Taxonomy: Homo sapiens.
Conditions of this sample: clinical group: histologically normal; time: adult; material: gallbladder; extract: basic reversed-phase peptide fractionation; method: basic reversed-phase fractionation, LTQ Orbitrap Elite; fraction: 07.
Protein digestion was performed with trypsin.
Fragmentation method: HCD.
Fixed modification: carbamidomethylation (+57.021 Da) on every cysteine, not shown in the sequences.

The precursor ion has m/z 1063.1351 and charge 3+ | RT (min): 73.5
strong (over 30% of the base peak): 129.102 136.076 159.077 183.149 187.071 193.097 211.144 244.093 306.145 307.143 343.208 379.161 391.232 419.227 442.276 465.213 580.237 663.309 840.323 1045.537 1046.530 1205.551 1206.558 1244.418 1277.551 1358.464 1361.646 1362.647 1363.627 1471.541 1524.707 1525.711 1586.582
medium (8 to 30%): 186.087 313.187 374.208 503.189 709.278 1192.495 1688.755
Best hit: N(deam)AGYGGLGLSIEGPSKVDINCEDMEDGTCK - probable
PTMs: deamidation on N1; Formula: C130H207N35O52S3; Calculated monoisotopic mass: 3186.3791 Da; Bonds covered: 13 of 29; Species: Homo sapiens; Residues whose order the peaks leave open: N1-A2, Y4-L7, G8-L9, S10-V17, C21-D23, G27-T28, C29-K30
Fragment matches:
- 129.102: y(1)-18
- 136.076: imm Y
- 159.077: a(2)
- 187.071: b(2)
- 244.093: b(3)
- 307.143: y(2)
- 313.187: internal PSK
- 465.213: y(4)
- 503.189: b(6)-18
- 580.237: y(5)
- 709.278: y(6)
- 840.323: y(7)
- 1192.495: y(21)^2+
- 1244.418: y(10)
- 1277.551: y(23)^2+
- 1358.464: y(11)
- 1471.541: y(12)
- 1586.582: y(13)